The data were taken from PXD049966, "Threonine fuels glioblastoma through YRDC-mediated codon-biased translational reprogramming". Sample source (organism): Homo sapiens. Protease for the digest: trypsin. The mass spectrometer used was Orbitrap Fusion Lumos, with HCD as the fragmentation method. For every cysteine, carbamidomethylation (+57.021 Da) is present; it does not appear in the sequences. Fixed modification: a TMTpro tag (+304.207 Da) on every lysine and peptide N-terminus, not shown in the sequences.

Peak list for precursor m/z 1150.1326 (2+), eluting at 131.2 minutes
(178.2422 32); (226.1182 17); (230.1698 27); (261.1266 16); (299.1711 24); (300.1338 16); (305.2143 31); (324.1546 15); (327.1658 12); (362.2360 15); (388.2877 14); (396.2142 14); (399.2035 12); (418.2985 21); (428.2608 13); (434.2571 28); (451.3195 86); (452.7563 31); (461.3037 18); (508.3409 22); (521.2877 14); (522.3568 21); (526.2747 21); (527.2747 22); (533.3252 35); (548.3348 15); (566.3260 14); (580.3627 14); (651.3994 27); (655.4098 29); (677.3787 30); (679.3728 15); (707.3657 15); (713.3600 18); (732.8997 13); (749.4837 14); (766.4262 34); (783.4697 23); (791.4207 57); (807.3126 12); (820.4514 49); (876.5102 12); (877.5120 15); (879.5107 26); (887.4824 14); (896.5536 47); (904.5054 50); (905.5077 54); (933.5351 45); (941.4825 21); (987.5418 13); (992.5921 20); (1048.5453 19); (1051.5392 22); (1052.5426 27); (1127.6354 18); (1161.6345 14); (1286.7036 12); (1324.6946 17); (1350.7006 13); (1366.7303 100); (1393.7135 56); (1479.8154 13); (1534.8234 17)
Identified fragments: 428.2608 = y4; 783.4697 = y7; 896.5536 = y8; 1366.7303 = y13; 1479.8154 = y14; 434.2571 = b1; 521.2877 = b2; 707.3657 = b3; 820.4514 = b4; 933.5351 = b5; 679.3728 = a3; 305.2143 = intact tag
Putative peptide: ESWLLPGSNDLLLEVGPR
P(correct): 0.90
Lower-ranked matches: n/a
Calculated monoisotopic mass: 2298.2544 Da | Error: -1.6 ppm | Intensity explained: 25% | Cleavages seen: 8 of 17 | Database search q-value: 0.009 | Organism: Homo sapiens | Measured neutral mass: 2298.251 Da | Order taken from the database: P6-D10, L12-E14, V15-R18